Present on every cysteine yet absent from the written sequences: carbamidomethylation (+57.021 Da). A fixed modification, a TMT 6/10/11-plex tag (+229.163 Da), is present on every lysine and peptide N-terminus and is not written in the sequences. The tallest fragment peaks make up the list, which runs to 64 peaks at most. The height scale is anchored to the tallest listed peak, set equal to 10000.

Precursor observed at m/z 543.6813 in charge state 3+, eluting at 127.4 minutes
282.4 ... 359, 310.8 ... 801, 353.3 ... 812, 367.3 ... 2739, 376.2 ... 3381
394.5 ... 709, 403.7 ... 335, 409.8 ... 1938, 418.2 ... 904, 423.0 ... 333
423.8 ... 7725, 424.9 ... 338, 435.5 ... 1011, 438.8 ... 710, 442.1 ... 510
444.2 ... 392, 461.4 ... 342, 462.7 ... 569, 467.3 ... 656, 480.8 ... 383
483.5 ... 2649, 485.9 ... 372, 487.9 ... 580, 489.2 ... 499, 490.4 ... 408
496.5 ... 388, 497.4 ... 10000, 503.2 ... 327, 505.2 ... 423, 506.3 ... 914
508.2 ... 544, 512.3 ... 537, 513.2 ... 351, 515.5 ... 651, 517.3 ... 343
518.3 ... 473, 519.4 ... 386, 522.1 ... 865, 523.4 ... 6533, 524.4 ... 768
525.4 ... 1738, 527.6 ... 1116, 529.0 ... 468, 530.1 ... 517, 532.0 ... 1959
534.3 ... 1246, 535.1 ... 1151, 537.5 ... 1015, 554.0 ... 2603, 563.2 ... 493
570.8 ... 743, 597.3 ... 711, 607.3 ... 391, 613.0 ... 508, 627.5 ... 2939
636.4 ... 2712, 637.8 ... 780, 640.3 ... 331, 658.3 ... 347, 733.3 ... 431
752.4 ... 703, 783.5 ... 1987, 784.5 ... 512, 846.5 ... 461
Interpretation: PVHGLIFLFK (0.99)
Monoisotopic mass: 1628.0220 Da
Error: +0.1 ppm
Explained intensity: 57%
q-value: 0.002
Protein match: Ubiquitin carboxyl-terminal hydrolase isozyme L5 (UCHL5, Q9Y5K5)
Position in protein: 48-57
Protein's organism: Homo sapiens
Measured neutral mass: 1628.022 Da
Order not fixed by the main ion series: P1-H3
Assigned peaks:
310.8  b4^2
367.3  b5^2
376.2  y1
423.8  b6^2
497.4  b7^2
506.3  y2-NH3
523.4  y2
524.4  y2 13C
534.3  y7^2
554.0  b8^2
627.5  b9^2
636.4  y3
783.5  y4
784.5  y4 13C
846.5  b6

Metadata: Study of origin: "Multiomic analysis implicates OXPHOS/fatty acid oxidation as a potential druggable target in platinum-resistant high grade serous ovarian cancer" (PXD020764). Organism: Homo sapiens. Sample details: material: cells; health: high grade serous ovarian cancer; extract: acetyl-lysine peptide enrichment (acetylome); multiplexed conditions: cell line pairs (platinum-sensitive and resistant), carboplatin 8 h, 24 h or vehicle, plus bridge channel. The protein sample was treated with trypsin for digestion. Instrument and fragmentation method: Orbitrap Fusion, CID. Fragment m/z values are accurate only to about 0.5.